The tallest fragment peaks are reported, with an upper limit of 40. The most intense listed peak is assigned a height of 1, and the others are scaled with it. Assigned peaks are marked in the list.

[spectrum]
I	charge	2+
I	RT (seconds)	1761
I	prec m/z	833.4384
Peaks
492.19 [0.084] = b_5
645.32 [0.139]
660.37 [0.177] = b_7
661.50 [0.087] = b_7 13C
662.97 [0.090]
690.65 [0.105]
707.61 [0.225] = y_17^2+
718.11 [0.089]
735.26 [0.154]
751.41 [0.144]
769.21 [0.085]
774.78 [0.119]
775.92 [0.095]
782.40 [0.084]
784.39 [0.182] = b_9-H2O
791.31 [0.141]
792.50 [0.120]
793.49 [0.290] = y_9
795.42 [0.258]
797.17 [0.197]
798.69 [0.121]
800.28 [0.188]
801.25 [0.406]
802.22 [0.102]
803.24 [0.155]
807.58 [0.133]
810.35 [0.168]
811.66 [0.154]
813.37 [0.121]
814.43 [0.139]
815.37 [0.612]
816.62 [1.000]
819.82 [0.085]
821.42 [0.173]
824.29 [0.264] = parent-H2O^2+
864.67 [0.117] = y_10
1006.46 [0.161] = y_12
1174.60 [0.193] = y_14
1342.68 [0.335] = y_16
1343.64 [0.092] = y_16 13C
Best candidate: DHAPAPAAAAPAPAAAAPK
Confidence: 0.90
Formula: C74H116N22O22; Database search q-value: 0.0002; Order not fixed by the main ion series: D1-H2, P4-A5, P6-A7, P11-K19

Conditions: The sample was digested using trypsin. The experiment used CID for fragmentation. Fragment tolerance: 0.5 m/z.